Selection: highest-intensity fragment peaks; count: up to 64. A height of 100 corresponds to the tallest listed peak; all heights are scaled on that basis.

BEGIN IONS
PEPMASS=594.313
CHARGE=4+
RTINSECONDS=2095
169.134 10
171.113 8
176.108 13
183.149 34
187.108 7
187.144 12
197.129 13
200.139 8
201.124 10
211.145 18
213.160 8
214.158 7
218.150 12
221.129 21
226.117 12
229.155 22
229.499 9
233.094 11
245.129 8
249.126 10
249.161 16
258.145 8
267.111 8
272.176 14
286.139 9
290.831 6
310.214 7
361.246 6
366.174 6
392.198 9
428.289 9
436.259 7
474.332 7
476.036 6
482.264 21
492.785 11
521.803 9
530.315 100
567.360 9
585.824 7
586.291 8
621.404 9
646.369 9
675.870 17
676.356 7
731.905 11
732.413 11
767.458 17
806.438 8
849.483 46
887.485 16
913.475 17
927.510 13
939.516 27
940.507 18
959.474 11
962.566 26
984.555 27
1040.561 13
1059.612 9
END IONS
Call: YNDKPFFIVEHPQIMSPLAK
Confidence in the match: 0.90
Other contenders: none
Modifications: none | Chemical formula: C112H168N26O29S | Calculated mass: 2373.2191 Da | Share of listed intensity explained: 20% | Residues whose order the peaks leave open: Y1-K4, P5-F7, I8-H11, Q13-I14, M15-S16, P17-L18, A19-K20
Ions assigned: 218.15 y2, 428.29 y4, 646.37 y6, 887.49 y8, 984.56 y9, 492.79 y9^2+, 731.91 y13^2+, 927.51 y16^2+, 200.14 y2-18, 201.12 y2-17, 249.16 y5-18^2+, 1040.56 y18-17^2+, 732.41 y13^2+ 13C

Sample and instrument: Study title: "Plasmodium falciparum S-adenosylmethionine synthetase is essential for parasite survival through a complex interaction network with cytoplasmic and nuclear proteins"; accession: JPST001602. Digestion was done with trypsin. Ions fragmented via HCD.